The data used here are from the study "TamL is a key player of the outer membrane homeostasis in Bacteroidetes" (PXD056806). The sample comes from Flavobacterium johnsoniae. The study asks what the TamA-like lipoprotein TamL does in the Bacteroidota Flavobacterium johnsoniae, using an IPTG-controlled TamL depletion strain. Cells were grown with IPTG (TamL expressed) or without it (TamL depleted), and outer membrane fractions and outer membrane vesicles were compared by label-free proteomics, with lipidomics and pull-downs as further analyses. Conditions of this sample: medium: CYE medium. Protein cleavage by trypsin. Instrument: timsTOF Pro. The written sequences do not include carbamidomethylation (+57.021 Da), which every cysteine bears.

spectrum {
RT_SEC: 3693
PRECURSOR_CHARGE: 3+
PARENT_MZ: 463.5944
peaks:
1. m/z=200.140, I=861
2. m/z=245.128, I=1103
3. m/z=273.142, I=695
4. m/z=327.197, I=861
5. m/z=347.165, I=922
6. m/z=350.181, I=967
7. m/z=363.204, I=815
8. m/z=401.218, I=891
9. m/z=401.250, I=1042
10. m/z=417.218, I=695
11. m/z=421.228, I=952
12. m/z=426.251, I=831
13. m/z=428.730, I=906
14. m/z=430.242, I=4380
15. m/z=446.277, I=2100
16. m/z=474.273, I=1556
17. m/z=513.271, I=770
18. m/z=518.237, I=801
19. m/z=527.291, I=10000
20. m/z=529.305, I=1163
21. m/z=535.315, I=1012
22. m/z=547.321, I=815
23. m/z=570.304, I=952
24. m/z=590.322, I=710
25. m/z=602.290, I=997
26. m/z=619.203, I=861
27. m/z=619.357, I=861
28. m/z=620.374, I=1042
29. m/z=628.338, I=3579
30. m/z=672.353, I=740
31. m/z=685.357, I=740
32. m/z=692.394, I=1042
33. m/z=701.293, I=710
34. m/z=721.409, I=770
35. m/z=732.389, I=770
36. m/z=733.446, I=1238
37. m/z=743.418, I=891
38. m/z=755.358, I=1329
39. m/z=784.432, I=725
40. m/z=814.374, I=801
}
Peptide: AKFGLPFTPSAPR (0.90)
Chemical formula: C66H101N17O16 | Precursor mass error: +0.1 ppm | Explained intensity: 43% | Bond coverage: 4 of 12 | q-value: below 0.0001 | Taxon: Flavobacterium johnsoniae | Order taken from the database: A1-K2, F3-F7, S10-R13
Labelled peaks: b2 at 200.140, y4 at 430.242, int KFGL at 446.277, y10-NH3++ at 513.271, y5 at 527.291, y6 at 628.338, b7-H2O at 743.418